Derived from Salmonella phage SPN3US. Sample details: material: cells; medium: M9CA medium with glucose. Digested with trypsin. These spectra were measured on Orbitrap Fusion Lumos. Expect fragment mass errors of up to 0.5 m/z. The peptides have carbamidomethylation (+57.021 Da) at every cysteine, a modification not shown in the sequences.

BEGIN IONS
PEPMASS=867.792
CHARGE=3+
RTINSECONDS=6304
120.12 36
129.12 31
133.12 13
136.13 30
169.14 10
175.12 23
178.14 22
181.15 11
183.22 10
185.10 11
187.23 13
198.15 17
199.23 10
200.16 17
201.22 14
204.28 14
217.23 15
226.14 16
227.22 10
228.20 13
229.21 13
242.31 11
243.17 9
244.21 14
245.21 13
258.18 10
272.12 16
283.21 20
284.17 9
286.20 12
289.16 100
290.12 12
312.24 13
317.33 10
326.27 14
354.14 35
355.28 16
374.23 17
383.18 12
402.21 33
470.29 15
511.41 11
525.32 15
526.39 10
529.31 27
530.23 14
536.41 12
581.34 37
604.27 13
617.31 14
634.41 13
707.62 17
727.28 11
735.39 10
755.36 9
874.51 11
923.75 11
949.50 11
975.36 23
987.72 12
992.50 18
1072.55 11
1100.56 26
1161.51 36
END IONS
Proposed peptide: LKPGEALSFIDGLVPDTLMDDAKR, probability 0.99
Mods: none | Elemental formula: C115H189N29O37S | Matched intensity: 21% | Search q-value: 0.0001 | From protein: Putative DNA-directed RNA polymerase beta subunit 5 (SPN3US_0241, G5DEY4)
Peak identities:
m/z 175.12: y1+ +R
m/z 374.23: y3+ +AK
m/z 604.27: y5+ +DD
m/z 735.39: y6+ +M
m/z 949.50: y8+ +TL
m/z 1161.51: y10+ +PD
m/z 581.34: y10++
m/z 755.36: y21+++
m/z 242.31: b2+ +LK
m/z 525.32: b5+ +PGE
m/z 286.20: y2-NH3+
m/z 120.12: F immonium